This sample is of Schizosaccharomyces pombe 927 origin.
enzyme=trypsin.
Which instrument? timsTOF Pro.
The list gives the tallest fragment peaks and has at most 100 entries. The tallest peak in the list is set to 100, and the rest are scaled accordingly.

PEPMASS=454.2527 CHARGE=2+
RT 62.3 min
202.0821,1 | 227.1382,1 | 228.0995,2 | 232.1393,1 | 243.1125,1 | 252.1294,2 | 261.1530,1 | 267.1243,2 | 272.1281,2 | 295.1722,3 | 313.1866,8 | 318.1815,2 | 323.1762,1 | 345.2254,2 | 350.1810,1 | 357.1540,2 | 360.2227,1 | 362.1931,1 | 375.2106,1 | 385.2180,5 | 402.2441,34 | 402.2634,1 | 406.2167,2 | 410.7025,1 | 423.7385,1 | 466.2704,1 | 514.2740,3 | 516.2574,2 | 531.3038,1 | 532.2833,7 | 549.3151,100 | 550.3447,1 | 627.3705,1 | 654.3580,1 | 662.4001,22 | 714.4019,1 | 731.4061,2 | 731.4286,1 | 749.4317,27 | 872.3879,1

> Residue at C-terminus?
Arginine, R.

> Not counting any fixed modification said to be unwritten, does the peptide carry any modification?
No modifications to list.

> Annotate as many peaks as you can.
232.14 (y2 +GR); 345.23 (y3 +I); 402.24 (y4 +G); 549.32 (y5 +F); 662.40 (y6 +I); 749.43 (y7 +S); 385.22 (y4-NH3); 532.28 (y5-NH3); 228.10 (b3-H2O); 318.18 (int. IFG)

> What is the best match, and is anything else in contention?
1) GTSIFGIGR (confidence 99%)

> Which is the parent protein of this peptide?
Putative lipase atg15 (atg15, O13934), residues 196 to 204.